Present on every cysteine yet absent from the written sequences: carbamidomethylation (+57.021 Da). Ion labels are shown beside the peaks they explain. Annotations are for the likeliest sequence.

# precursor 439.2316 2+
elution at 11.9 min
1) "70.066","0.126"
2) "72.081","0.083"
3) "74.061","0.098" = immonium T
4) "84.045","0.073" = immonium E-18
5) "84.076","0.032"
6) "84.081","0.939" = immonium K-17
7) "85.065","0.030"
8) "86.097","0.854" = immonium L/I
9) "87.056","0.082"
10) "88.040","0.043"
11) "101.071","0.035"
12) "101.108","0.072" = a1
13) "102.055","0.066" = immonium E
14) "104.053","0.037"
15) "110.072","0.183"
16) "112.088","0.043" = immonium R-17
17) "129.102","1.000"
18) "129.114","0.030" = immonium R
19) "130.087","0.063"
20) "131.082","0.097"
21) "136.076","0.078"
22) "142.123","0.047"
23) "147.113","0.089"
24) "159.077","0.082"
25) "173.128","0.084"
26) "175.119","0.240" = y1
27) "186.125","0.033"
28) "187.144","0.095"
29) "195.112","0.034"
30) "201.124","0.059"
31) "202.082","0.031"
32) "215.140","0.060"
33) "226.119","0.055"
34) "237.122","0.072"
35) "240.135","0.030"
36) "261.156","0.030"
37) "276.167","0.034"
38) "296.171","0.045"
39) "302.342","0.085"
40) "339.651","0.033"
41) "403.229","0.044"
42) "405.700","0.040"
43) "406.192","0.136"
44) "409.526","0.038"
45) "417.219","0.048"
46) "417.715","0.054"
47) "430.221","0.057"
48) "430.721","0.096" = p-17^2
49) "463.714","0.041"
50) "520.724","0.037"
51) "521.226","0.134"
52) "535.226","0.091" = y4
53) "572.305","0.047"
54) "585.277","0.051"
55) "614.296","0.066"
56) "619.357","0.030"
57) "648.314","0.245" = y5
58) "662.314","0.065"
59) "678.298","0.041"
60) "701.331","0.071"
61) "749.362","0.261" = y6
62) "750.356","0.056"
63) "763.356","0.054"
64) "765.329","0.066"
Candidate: KTLEACR
Reliability: secure, 99%
Lower-ranked matches: none found
Modifications: only the fixed ones
Calculated mass: 876.4487 Da
Bonds covered: 4 of 6
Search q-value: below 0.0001
Neutral mass: 876.449 Da

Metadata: The sample comes from Giardia duodenalis assemblage B. The study tests how stable transfection with a plasmid expressing a foreign gene (E. coli glucuronidase A, GusA, with a puromycin resistance marker) changes the whole proteome of Giardia lamblia WBC6 trophozoites. Untransfected and GusA-transfected trophozoites were compared by label-free shotgun proteomics with three biological replicates each and three repeat injections. Conditions of this sample: strain: WBC6; material: trophozoites; genotype: wild type (untransfected); medium: modified TYI-S-33. Enzymatic digestion was performed using trypsin. MS/MS on Q Exactive HF, fragmentation by HCD.